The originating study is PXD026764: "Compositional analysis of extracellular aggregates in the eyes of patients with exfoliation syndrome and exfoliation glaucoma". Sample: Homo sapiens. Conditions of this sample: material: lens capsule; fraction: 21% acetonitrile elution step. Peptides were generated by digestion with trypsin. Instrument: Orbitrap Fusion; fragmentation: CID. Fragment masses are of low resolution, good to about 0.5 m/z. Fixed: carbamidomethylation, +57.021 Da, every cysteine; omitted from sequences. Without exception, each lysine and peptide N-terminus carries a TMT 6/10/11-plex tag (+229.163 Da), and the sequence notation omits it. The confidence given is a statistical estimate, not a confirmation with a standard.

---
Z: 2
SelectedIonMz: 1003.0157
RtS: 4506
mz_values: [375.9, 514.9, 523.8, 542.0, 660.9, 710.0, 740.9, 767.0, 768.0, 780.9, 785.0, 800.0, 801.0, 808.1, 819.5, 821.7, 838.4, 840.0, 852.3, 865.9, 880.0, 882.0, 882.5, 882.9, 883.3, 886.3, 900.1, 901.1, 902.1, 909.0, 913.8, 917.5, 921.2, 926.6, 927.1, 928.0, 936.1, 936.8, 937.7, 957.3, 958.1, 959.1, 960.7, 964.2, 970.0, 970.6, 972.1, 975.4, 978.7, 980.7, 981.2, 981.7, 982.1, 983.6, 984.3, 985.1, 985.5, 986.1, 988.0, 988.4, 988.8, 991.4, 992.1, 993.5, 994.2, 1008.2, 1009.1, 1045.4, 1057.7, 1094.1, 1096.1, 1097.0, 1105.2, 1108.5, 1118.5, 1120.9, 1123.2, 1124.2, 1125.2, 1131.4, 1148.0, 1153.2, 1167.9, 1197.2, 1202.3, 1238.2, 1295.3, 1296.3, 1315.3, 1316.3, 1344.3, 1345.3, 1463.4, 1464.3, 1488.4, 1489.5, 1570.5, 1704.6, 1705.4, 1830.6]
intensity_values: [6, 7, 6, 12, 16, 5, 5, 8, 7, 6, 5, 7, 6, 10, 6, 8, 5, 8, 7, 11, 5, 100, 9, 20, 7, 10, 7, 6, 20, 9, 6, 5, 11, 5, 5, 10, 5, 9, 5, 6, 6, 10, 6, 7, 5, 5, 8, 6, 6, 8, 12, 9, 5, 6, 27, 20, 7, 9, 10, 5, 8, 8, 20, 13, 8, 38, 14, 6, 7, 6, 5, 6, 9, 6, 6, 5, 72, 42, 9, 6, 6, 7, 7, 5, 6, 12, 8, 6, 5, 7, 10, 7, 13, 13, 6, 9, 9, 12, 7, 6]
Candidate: AGPSPAGDDVTFPEFLR (99%)
Modified residues: only the fixed ones; Monoisotopic mass: 2004.0155 Da; Explained intensity: 45%; Bonds covered: 11 of 16; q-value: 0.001; Protein: Carbohydrate sulfotransferase 14 (CHST14, Q8NCH0); Measured neutral mass: 2004.017 Da; Order not fixed by the main ion series: G2-S4, P5-A6, P13-E14, F15-L16
Peak annotations: b4-H2O at 523.8 | b4 at 542.0 | y5 at 660.9 | b6 at 710.0 | b7 at 767.0 | y6 at 808.1 | b8 at 882.0 | y7 at 909.0 | p-H2O++ at 993.5 | y8 at 1008.2 | y8 M+1 at 1009.1 | b10 at 1096.1 | y9-H2O at 1105.2 | y9 at 1123.2 | y9 M+1 at 1124.2 | b11 at 1197.2 | y10 at 1238.2 | y11 at 1295.3 | y11 M+1 at 1296.3 | b12 at 1344.3 | b12 M+1 at 1345.3 | y13 at 1463.4 | y13 M+1 at 1464.3 | b14 at 1570.5 | y16 at 1704.6 | y16 M+1 at 1705.4 | b16 at 1830.6